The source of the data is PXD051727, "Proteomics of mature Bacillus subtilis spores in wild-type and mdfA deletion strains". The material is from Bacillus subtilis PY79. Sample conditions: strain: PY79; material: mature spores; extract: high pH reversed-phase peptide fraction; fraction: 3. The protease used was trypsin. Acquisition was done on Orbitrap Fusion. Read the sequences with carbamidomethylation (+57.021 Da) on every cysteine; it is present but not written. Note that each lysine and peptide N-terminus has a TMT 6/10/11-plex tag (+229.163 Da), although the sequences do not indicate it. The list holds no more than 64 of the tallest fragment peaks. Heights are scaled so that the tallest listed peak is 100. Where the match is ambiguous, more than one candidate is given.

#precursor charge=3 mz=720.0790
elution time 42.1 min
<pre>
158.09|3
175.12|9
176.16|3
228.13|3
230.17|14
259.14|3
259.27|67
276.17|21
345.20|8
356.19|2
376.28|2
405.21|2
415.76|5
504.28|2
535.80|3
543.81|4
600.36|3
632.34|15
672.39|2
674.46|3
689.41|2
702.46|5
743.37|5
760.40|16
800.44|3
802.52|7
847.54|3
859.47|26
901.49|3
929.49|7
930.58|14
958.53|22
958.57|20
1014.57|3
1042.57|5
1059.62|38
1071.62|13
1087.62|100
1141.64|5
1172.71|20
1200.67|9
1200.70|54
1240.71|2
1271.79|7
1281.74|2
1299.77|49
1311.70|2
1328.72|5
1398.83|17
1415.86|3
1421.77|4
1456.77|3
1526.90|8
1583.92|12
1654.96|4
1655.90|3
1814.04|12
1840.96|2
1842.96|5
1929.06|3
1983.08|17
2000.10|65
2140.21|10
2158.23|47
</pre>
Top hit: DKQQEIVVQGAVETR [high, 99%]
Mods: only the fixed ones; Chemical formula: C87[13C]8H162N24[15N]2O30; Calculated mass: 2157.2159 Da; Share of listed intensity explained: 71%; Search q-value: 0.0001; Organism: Bacillus subtilis
Identified fragments: [(175.12, "y1"), (276.17, "y2"), (405.21, "y3"), (504.28, "y4"), (632.34, "y6"), (760.40, "y7"), (859.47, "y8"), (958.53, "y9"), (1071.62, "y10"), (1328.72, "y12"), (1456.77, "y13"), (1814.04, "y14"), (345.20, "b1"), (702.46, "b2"), (415.76, "b3++"), (958.57, "b4"), (1087.62, "b5"), (1200.70, "b6"), (1299.77, "b7"), (1398.83, "b8"), (1526.90, "b9"), (1583.92, "b10"), (1654.96, "b11"), (158.09, "y1-NH3"), (259.14, "y2-NH3"), (743.37, "y7-NH3"), (1311.70, "y12-NH3"), (535.80, "b5-NH3++"), (674.46, "a2"), (802.52, "a3"), (930.58, "a4"), (1059.62, "a5"), (1172.71, "a6"), (2158.23, "p"), (228.13, "internal VQ"), (356.19, "internal VQGA"), (230.17, "intact tag")]